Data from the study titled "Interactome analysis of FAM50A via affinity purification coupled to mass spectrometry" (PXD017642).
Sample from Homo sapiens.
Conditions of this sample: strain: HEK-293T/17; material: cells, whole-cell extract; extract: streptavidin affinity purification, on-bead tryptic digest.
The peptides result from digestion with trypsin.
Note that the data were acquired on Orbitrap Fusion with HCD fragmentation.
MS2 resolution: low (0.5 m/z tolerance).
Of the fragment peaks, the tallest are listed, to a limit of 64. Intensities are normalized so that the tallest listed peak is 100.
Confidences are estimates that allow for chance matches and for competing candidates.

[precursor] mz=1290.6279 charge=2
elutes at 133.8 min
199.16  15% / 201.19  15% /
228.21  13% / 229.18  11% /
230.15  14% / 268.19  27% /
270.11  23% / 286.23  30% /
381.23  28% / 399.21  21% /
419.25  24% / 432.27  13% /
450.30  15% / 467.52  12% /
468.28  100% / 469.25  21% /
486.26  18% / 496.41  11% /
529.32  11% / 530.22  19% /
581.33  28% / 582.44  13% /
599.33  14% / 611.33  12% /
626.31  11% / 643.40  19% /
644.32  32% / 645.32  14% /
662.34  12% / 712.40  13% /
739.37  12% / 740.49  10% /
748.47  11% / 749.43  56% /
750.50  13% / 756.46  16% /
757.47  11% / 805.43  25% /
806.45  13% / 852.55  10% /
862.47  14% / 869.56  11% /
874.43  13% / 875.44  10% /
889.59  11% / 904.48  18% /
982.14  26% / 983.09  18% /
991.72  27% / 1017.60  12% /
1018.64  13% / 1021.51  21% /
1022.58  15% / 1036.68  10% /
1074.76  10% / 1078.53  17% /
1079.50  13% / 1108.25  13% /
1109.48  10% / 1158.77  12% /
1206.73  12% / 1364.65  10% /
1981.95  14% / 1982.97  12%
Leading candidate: [+27.9949]-VASISLPTSCASAGTQCLISGWGNTK (prob. 40%); alternatively anything else (prob. 60%)
Fragment ions: 419.25 y4 | 662.34 y6 | 749.43 y7 | 862.47 y8 | 1078.53 y10 | 1206.73 y11 | 1364.65 y13 | 1981.95 y20 | 991.72 y20²⁺ | 199.16 b2 | 286.23 b3 | 399.21 b4 | 486.26 b5 | 599.33 b6 | 230.15 y2-H2O | 644.32 y6-H2O | 268.19 b3-H2O | 381.23 b4-H2O | 468.28 b5-H2O | 581.33 b6-H2O | 469.25 b5-H2O isotope | 582.44 b6-H2O isotope | 750.50 y7 isotope | 1079.50 y10 isotope | 1982.97 y20 isotope